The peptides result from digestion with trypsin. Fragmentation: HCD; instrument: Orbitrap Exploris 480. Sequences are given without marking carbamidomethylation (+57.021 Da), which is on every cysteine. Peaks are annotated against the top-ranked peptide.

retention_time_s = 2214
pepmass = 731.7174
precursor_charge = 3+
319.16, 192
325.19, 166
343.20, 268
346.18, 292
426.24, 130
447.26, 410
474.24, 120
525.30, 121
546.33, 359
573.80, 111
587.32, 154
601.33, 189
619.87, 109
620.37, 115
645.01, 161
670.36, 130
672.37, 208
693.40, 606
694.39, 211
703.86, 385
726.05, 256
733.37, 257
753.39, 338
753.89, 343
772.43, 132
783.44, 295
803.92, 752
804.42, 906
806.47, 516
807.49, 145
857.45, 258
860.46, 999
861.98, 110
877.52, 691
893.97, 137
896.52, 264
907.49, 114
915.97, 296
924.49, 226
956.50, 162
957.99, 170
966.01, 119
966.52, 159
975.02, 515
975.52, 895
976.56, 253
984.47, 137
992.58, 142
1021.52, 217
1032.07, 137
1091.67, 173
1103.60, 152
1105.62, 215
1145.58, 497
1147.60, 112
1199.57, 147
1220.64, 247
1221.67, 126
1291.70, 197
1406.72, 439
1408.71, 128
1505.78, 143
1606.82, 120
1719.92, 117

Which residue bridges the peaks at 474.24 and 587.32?
The spacing of 113.08 matches leucine or isoleucine (L/I), whose residue mass is 113.08.

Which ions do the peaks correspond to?
y3 at 319.16, y4 at 447.26, y5 at 546.33, y6 at 693.40, y7 at 806.47, y8 at 877.52, y9 at 976.56, y10 at 1105.62, y11 at 1220.64, y12 at 1291.70, y13 at 1406.72, y13++ at 703.86, y14 at 1505.78, y14++ at 753.39, y15 at 1606.82, y15++ at 803.92, y16 at 1719.92, y16++ at 860.46, y17++ at 924.49, y18++ at 975.02, b3 at 346.18, b4 at 474.24, b5 at 587.32, y17-NH3++ at 915.97, y18-H2O++ at 966.01, y18-NH3++ at 966.52, b6-H2O at 670.36, b11-H2O at 1199.57, precursor-NH3+++ at 726.05, int(LTQ-H2O) at 325.19, int(LTQ) at 343.20, y14++ isotope at 753.89, y15++ isotope at 804.42, y18++ isotope at 975.52

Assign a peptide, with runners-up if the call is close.
MLTQLTVDADEVALFVKDGK - 99%

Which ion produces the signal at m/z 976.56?
That's y9 at m/z 976.56, in other words the last 9 residues (VALFVKDGK), charge 1+.

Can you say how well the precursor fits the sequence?
The deviation from the calculated m/z of 731.7206 is -4.3 ppm.